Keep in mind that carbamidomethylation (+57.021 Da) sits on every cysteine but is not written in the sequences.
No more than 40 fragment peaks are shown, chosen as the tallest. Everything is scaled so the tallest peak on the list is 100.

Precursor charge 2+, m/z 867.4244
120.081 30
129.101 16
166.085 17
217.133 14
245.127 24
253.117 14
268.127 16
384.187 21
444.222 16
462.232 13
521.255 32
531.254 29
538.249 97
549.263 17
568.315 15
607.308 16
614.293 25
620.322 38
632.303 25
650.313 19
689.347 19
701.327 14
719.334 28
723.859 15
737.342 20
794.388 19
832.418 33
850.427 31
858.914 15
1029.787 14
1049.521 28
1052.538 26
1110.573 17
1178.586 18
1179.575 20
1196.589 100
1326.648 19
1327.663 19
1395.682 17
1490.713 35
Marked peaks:
m/z 166.085: y1
m/z 253.117: y2
m/z 538.249: y5
m/z 1326.648: y14
m/z 245.127: b2
m/z 1052.538: b10
m/z 1196.589: b12
m/z 1178.586: b12-H2O
m/z 217.133: a2
m/z 858.914: prec-NH3^2
m/z 120.081: immonium F
m/z 1327.663: y14 isotope
Candidates, best first:
* FPYTTKGSGLGSPTSSF [probable]
PTMs: none
Molecular formula: C79H116N18O26
Monoisotopic mass: 1732.8308 Da
Intensity explained: 39%
Backbone bonds with an ion: 6 of 16
Protein: Forkhead box protein O3 (FOXO3, O43524)

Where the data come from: Conditions of this sample: organism: Homo sapiens infected with Mycobacterium bovis BCG; strain: THP-1; material: macrophage-like cells (PMA-differentiated); treatment: infection with BCG-GFP; extract: HLA class I-bound peptides (W6/32 immunoprecipitation); fraction: pooled odd HPLC fractions. Prep note: protease digestion skipped. Instrument used: Orbitrap Fusion Lumos.